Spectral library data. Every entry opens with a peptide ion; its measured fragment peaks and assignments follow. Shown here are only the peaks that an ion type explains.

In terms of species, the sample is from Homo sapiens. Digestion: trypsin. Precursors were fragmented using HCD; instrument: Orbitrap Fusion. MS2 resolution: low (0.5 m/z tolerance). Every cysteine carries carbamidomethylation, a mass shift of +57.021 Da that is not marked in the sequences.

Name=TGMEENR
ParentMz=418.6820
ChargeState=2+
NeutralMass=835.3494
158.96 <51> [b2] 175.11 <89> [y1] 272.12 <52> [y2-NH3 or b3-H2O] 289.08 <81> [y2] 401.15 <88> [y3-NH3 or b4-H2O] 529.21 <30> [y4-H2O]
547.25 <94> [y4] 678.21 <53> [y5] 735.25 <100> [y6] 736.15 <49> [y6 13C]
Chance of being right: 95%

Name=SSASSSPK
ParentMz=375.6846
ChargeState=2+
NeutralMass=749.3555
147.06 <51> [y1 or a2] 157.04 <17> [b2-H2O] 175.13 <100> [b2] 228.11 <30> [b3-H2O] 244.15 <17> [y2] 246.13 <17> [b3]
331.35 <12> [y3] 420.19 <18> [b5] 505.17 <53> [y5]
Chance of being right: 95%